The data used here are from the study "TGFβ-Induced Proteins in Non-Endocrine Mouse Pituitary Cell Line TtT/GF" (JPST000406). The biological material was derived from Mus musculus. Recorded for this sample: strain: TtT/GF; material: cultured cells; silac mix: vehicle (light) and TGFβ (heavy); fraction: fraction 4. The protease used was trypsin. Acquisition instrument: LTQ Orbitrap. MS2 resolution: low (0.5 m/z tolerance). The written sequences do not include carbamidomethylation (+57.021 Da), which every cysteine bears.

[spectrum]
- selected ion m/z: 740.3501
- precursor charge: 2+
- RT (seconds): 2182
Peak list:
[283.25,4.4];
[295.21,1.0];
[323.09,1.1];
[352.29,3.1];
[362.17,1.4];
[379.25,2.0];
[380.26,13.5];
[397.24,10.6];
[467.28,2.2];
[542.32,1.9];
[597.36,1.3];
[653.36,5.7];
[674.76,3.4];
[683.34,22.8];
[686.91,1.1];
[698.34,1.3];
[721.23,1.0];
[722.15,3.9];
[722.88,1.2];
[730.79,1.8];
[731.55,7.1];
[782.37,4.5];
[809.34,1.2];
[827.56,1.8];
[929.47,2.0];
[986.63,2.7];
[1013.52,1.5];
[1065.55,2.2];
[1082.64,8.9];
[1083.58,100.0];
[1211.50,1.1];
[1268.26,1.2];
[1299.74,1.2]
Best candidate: GGPGQPGFEGEQGTR[Label:13C(6)] (confidence 0.99)
Chemical formula: C55[13C]6H92N20O23
Theoretical neutral mass: 1478.6845 Da
Precursor mass error: +0.7 ppm
Cleavages seen: 6 of 14
Protein: Collagen alpha-3(VI) chain (Col6a3, E9PWQ3)
Species: Mus musculus
Fragment ions: b5-18 379.25 | b5-17 380.26 | b5 397.24 | y4 467.28 | y6 653.36 | y13^2 683.34 | b8 698.34 | precursor-18^2 731.55 | y7 782.37 | y9 986.63 | b11 1013.52 | y10-18 1065.55 | y10 1083.58